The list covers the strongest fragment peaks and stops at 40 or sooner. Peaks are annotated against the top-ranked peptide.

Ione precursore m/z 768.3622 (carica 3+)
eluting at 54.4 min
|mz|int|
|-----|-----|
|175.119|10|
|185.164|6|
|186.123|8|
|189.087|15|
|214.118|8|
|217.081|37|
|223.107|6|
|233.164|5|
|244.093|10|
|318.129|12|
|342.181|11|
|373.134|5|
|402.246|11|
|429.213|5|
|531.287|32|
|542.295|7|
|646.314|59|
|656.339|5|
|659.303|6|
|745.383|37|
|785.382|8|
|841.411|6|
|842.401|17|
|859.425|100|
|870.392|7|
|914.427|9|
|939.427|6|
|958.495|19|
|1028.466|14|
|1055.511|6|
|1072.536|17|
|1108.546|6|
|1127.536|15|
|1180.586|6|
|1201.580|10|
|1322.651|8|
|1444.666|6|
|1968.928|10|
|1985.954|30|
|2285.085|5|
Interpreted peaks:
- y1, 175.12
- NV-CO internal, 186.12
- a2, 189.09
- NV internal, 214.12
- b2, 217.08
- NE internal, 244.09
- b3, 318.13
- PPF internal, 342.18
- NEE internal, 373.13
- y3, 402.25
- PPFS internal, 429.21
- y4, 531.29
- PPFSI internal, 542.30
- y5, 646.31
- PPFSIN internal, 656.34
- b6, 659.30
- y6, 745.38
- b8-H2O, 841.41
- y7-NH3, 842.40
- b8, 859.43
- y8, 958.50
- y9-NH3, 1055.51
- y9, 1072.54
- y10, 1201.58
- b13, 1444.67
- y17-NH3, 1968.93
- y17, 1985.95
Sequence: SETPPFSINEENVNVDENIR
P(correct): 99%
Calculated monoisotopic mass: 2302.0713 Da | Precursor error: -2.8 ppm | Matched intensity: 83% | Cleavages seen: 13 of 19 | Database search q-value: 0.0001 | From protein: Aspartate--tRNA ligase (aspS, P67014) | Residues: 108-127 | Species: Staphylococcus aureus | Measured neutral mass: 2302.065 Da | Stretches of unproven order: S1-E2, P4-F6, S7-I8, N9-E10, N18-I19

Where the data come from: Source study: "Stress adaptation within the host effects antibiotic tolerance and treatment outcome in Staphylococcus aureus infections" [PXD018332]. organism=Staphylococcus aureus. The study asks how host-mediated stress (acidic pH, neutrophils, murine abscesses) and antibiotic treatment promote antibiotic-tolerant persisters in Staphylococcus aureus. Proteomics of insoluble protein fractions was used to link protein aggregation with dormancy and regrowth. Insoluble protein fraction digested with trypsin by microwave-assisted digestion (60°C, 30 min), dried, dissolved in 0.1% formic acid; nanoAcquity UPLC coupled to Q Exactive, HCD fragmentation. Sample conditions: extract: insoluble protein fraction, trypsin digest. The proteins had been digested by trypsin. Analysis was carried out on Q Exactive.